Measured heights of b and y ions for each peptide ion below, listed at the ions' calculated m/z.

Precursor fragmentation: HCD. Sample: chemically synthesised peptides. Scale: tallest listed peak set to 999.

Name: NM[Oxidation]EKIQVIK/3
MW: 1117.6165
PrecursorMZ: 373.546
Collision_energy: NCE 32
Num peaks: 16
147.113 999 y1
180.136 20 y3 2+
244.166 20 y4 2+
260.197 569 y2
262.086 110 b2
300.708 30 y5 2+
359.265 400 y3
364.755 300 y6 2+
391.128 50 b3
429.276 40 y7 2+
487.324 200 y4
502.794 30 y8 2+
600.408 210 y5
632.307 30 b5
728.503 30 y6
760.366 10 b6

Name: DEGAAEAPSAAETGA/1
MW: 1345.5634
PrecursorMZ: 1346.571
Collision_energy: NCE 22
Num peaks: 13
573.215 30 b6
644.252 130 b7
703.326 999 y8
774.363 310 y9
828.337 50 b9
899.374 180 b10
903.405 80 y10
970.411 190 b11
974.443 60 y11
1099.454 230 b12
1102.501 50 y13
1200.501 160 b13
1257.523 60 b14

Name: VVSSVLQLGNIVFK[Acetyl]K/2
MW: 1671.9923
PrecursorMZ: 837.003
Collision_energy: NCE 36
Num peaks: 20
147.113 130 y1
199.144 769 b2
286.176 200 b3
317.218 789 y2
373.208 250 b4
464.287 999 y3
472.277 120 b5
563.355 549 y4
585.361 40 b6
676.439 120 y5
713.419 40 b7
790.482 120 y6
847.504 609 y7
960.588 400 y8
1088.646 170 y9
1110.652 10 b11
1201.730 290 y10
1300.799 30 y11
1387.831 40 y12
1474.863 60 y13

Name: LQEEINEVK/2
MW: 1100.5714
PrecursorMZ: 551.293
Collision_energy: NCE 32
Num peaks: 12
147.113 90 y1
242.150 440 b2
246.181 130 y2
371.193 60 b3
375.224 50 y3
489.267 210 y4
494.751 50 y8 2+
500.235 40 b4
602.351 160 y5
731.393 200 y6
860.436 999 y7
988.495 80 y8

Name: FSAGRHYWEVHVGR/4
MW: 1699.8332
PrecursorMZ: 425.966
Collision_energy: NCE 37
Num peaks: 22
175.119 340 y1
232.140 390 y2
234.638 719 y4 2+
235.108 60 b2
284.172 150 y5 2+
328.667 10 b6 2+
331.209 979 y3
465.906 30 y11 3+
468.268 999 y4
489.585 50 y12 3+
518.596 20 y13 3+
519.267 70 b5
567.336 569 y5
567.759 10 b9 2+
591.794 10 y9 2+
656.326 40 b6
696.379 529 y6
698.355 100 y11 2+
733.874 50 y12 2+
819.390 20 b7
882.458 210 y7
1045.521 70 y8

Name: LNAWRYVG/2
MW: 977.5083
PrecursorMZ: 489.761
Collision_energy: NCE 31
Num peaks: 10
175.108 20 y2
228.134 360 b2
299.171 70 b3
376.198 30 y6 2+
494.272 180 y4
641.352 90 b5
680.352 420 y5
751.389 999 y6
804.415 70 b6
865.432 739 y7

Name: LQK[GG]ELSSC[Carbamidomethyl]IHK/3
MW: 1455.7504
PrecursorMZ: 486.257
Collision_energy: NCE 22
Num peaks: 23
147.113 80 y1
242.150 260 b2
279.147 20 y4 2+
284.172 70 y2
307.169 40 b4 2+
322.663 100 y5 2+
363.711 90 b5 2+
366.179 210 y6 2+
397.256 40 y3
407.227 100 b6 2+
422.721 120 y7 2+
450.743 30 b7 2+
484.288 60 b3
557.286 90 y4
608.311 999 y9 2+
613.330 170 b4
644.318 310 y5
655.830 150 b10 2+
672.340 380 y10 2+
726.414 80 b5
731.350 380 y6
813.446 30 b6
844.435 70 y7

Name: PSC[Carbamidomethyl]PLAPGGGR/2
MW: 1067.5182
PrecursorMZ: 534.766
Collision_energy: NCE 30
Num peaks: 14
175.119 60 y1
185.092 80 b2
222.122 10 y5 2+
345.123 170 b3
362.709 110 y8 2+
442.724 200 y9 2+
443.236 490 y5
514.273 170 y6
555.260 30 b5
626.297 40 b6
627.357 80 y7
724.410 999 y8
884.441 160 y9
971.473 200 y10

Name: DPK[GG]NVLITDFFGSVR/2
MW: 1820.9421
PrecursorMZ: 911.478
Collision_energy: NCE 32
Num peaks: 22
175.119 60 y1
213.087 20 b2
274.187 20 y2
361.219 20 y3
418.241 70 y4
455.225 380 b3
565.309 60 y5
569.268 100 b4
668.336 220 b5
712.378 280 y6
781.420 110 b6
805.438 30 y13 2+
827.405 120 y7
853.965 290 y14 2+
894.504 70 b7
928.452 649 y8
995.552 20 b8
1041.536 599 y9
1154.620 999 y10
1253.689 340 y11
1367.732 500 y12
1609.870 40 y13

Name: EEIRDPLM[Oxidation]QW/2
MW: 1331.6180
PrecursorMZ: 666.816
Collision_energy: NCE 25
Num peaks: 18
205.097 240 y1
259.092 110 b2
333.156 380 y2
372.177 10 b3
427.224 30 b7 2+
480.191 200 y3
500.742 160 b8 2+
528.278 120 b4
564.771 190 b9 2+
643.305 200 b5
690.328 110 y5
740.357 30 b6
805.355 50 y6
853.441 480 b7
961.456 90 y7
1000.477 999 b8
1074.540 80 y8
1128.535 330 b9

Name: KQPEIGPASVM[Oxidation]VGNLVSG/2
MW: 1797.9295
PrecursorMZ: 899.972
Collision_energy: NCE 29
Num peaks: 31
163.071 70 y2
257.161 160 b2
262.140 50 y3
354.214 20 b3
375.224 20 y4
454.745 20 b9 2+
483.256 100 b4
504.280 20 b10 2+
546.288 30 y6
577.797 210 b11 2+
596.340 260 b5
627.332 110 b12 2+
645.357 30 y7
653.362 100 b6
655.842 70 b13 2+
712.864 380 b14 2+
769.406 999 b15 2+
792.392 20 y8
818.940 110 b16 2+
821.452 130 b8
862.456 70 b17 2+
891.460 60 y9
908.484 80 b9
978.492 20 y10
1007.552 160 b10
1146.582 20 y12
1154.587 150 b11
1203.604 50 y13
1253.656 70 b12
1310.677 30 b13
1424.720 20 b14

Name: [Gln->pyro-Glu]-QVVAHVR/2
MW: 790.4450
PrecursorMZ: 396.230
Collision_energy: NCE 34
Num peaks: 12
175.119 310 y1
211.108 50 b2
241.645 360 y4 2+
274.187 350 y2
291.180 120 y5 2+
309.174 10 b6 2+
310.176 140 b3
340.714 10 y6 2+
411.246 589 y3
482.283 999 y4
518.272 30 b5
581.352 330 y5

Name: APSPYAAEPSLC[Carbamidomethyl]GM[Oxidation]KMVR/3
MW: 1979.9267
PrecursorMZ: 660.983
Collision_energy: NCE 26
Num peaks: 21
169.097 207 b2
175.119 24 y1
256.129 305 b3
353.182 12 b4
449.209 24 y7 2+
516.245 24 b5
587.282 61 b6
597.793 366 y10 2+
662.315 122 y11 2+
697.833 390 y12 2+
733.352 560 y13 2+
737.380 61 y6
787.362 73 b8
814.883 292 y14 2+
863.410 999 y15 2+
884.415 24 b9
897.410 73 y7
906.926 682 y16 2+
971.447 24 b10
1010.494 12 y8
1194.579 146 y10

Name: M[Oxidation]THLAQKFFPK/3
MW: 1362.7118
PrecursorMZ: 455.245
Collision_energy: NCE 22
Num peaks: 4
244.166 250 y2
538.302 500 y4
558.322 999 y9 2+
608.846 500 y10 2+